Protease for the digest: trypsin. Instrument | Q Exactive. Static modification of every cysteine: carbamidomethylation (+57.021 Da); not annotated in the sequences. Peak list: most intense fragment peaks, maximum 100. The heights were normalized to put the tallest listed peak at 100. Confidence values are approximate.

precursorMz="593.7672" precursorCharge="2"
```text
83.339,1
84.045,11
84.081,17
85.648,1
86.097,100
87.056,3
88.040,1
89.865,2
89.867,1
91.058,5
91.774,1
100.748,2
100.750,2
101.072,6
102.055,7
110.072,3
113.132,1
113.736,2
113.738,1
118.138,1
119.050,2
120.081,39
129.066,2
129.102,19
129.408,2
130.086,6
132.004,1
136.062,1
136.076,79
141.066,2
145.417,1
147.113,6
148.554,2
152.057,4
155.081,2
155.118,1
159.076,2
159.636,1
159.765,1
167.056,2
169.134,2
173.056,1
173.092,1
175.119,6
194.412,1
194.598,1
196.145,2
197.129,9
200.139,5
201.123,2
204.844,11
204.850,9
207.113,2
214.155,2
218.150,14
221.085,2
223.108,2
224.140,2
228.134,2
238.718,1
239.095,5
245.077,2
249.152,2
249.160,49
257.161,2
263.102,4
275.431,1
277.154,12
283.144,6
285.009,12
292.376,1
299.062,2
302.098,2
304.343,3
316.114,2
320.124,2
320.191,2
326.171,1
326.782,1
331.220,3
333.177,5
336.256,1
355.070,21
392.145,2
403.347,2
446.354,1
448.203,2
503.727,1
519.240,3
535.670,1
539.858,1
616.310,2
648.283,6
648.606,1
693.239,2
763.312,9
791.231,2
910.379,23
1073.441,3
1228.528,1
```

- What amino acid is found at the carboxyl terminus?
  It is lysine (K).

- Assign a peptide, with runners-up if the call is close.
  IYFDEADDAK - 0.99

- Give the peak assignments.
  147.11 is y1 +K, 218.15 is y2 +A, 333.18 is y3 +D, 448.20 is y4 +D, 519.24 is y5 +A, 648.28 is y6 +E, 763.31 is y7 +D, 910.38 is y8 +F, 1073.44 is y9 +Y, 277.15 is b2 +IY, 129.10 is y1-H2O, 130.09 is y1-NH3, 200.14 is y2-H2O, 201.12 is y2-NH3, 249.16 is a2, 245.08 is int(DE), 263.10 is int(FD), 302.10 is int(ADD), 316.11 is int(DEA), 392.15 is int(FDE), 84.05 is E-H2O immonium, 84.08 is K-NH3 immonium, 86.10 is L/I immonium, 88.04 is D immonium, 102.06 is E immonium, 120.08 is F immonium, 136.08 is Y immonium

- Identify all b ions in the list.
  b2.

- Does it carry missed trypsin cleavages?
  Missed cleavages: none.

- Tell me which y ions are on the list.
  y1, y2, y3, y4, y5, y6, y7, y8 and y9.